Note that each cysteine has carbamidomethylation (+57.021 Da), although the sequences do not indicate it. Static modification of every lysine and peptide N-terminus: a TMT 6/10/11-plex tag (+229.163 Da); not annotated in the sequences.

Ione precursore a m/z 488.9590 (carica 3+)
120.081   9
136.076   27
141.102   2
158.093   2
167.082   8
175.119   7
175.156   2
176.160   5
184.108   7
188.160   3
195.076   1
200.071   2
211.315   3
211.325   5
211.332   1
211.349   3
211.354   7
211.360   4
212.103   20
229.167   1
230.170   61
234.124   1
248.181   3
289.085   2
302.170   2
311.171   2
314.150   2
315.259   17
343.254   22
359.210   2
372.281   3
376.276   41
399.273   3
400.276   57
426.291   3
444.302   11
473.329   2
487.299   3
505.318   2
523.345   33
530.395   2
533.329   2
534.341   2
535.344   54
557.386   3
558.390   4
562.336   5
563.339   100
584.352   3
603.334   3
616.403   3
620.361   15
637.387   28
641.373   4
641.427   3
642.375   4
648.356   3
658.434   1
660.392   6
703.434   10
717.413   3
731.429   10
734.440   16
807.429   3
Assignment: IGYPAPNFK
Match confidence: 0.99
Mods: only the fixed ones; Formula: C65[13C]8H111N13[15N]2O16; Precursor error: +0.6 ppm; Matched intensity: 80%; Bond coverage: 8 of 8; Measured neutral mass: 1463.855 Da; Order not shown by the fragments: none
Matched peaks:
376.276,y1
523.345,y2
637.387,y3
734.440,y4
343.254,b1
400.276,b2
563.339,b3
660.392,b4
731.429,b5
620.361,y3-NH3
717.413,y4-NH3
359.210,y4-NH3 2+
642.375,b4-H2O
315.259,a1
372.281,a2
535.344,a3
703.434,a5
184.108,internal PN-CO
212.103,internal PN
120.081,immonium F
136.076,immonium Y
230.170,tag ion

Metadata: Sample from Mus musculus. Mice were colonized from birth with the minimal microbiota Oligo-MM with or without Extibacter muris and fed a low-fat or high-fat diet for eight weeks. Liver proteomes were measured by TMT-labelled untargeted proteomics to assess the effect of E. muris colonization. Sample details: material: liver. The sample was digested using trypsin. The measurements were made on Q Exactive HF.